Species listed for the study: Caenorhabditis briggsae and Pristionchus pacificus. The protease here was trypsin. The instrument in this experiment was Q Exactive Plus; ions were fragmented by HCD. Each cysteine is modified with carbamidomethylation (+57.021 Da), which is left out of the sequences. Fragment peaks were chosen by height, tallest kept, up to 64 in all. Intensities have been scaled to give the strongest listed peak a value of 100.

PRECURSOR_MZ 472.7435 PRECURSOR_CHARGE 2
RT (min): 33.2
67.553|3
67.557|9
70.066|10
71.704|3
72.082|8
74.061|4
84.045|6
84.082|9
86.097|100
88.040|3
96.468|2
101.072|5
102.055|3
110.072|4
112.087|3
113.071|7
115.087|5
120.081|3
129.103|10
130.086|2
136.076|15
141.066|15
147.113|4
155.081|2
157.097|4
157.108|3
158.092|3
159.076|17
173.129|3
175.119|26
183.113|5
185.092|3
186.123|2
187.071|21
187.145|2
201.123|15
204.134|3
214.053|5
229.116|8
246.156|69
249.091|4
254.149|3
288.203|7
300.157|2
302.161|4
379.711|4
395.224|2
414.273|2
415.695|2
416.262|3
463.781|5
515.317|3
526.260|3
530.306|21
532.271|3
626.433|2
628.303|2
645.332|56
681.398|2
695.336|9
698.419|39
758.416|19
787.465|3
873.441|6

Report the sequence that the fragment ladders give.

The precursor ion at m/z 472.7435 carries charge 2+, so its neutral mass is 943.472 Da.

Here is the y series, read from the C-terminus and starting from water plus a proton (19.018):
y1 175.119: +156.101 = R
y2 288.203: +113.084 = L/I
y3 416.262: +128.059 = Q
y4 530.306: +114.044 = N
y5 645.332: +115.026 = D
y6 758.416: +113.084 = L/I
y7 873.441: +115.025 = D
Interval from the last y ion to the full peptide (MH+): 71.04 = A

The b ladder begins at 1.007 (a proton) and is read from the N-terminus:
b? 187.071: +186.064 = a gap that could be W, or A + D, or E + G
b? 300.157: +113.086 = L/I

The match is the peptide ADIDNQIR. Its calculated mass is 943.472 Da. Note that the steps do not separate L from I.

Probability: 99%
Fragment annotation: 86.097 -> immonium L/I; 645.332 -> y5; 175.119 -> y1; 187.071 -> b2; 530.306 -> y4; 758.416 -> y6; 159.076 -> a2; 201.123 -> int. DI-CO; 229.116 -> int. DI; 288.203 -> y2; 84.045 -> immonium Q-NH3; 873.441 -> y7; 101.072 -> immonium Q; 379.711 -> y6^2; 112.087 -> immonium R-NH3; 416.262 -> y3; 88.040 -> immonium D; 158.092 -> y1-NH3; 157.108 -> y1-H2O; 628.303 -> y5-NH3; 300.157 -> b3